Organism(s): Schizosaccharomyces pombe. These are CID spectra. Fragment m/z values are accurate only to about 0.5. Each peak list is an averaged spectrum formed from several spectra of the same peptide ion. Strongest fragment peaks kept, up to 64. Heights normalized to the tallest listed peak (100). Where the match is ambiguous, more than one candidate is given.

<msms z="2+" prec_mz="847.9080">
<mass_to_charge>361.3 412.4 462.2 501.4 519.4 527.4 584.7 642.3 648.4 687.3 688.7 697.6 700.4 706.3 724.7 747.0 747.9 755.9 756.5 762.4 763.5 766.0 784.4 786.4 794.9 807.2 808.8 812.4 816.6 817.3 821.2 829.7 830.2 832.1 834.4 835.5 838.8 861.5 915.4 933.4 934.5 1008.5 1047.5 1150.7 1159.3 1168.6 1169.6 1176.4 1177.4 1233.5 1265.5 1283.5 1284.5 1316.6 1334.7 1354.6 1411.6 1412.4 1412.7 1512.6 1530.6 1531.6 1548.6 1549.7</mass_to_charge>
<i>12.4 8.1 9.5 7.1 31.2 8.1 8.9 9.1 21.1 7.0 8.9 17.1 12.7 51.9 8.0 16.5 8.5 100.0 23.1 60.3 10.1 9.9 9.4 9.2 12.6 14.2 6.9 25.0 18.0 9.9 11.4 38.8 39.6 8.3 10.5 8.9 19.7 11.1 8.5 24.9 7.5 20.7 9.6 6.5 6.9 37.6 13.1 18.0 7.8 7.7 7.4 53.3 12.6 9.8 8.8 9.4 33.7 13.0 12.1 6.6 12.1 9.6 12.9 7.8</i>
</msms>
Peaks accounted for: 361.3 y3; 412.4 b5; 462.2 y4; 501.4 y5-18; 519.4 y5; 527.4 b6; 584.7 y10^2; 642.3 y11^2; 648.4 y6; 687.3 b7; 706.3 y13^2; 755.9 y14^2; 762.4 y7; 763.5 y7+i; 812.4 y15^2; 834.4 b8; 838.8 precursor-18^2; 861.5 y8; 915.4 b9-18; 933.4 b9; 934.5 b9+i; 1008.5 y9; 1047.5 b10; 1150.7 y10-18; 1159.3 b11-17; 1168.6 y10; 1169.6 y10+i; 1176.4 b11; 1177.4 b11+i; 1233.5 b12; 1265.5 y11-18; 1283.5 y11; 1284.5 y11+i; 1316.6 b13-18; 1334.7 b13; 1354.6 y12; 1411.6 y13; 1412.4 y13+i; 1530.6 b15-18; 1531.6 b15-18+i; 1548.6 b15; 1549.7 b15+i
Candidates, best first:
1. ALVGADC[Carbamidomethyl]M[Oxidation]VNEGTTIK: very high
Mods: carbamidomethylation on C7 and oxidation on M8
Chemical formula: C69H119N19O26S2
Protein's organism: Schizosaccharomyces pombe
Order not shown by the fragments: T14-I15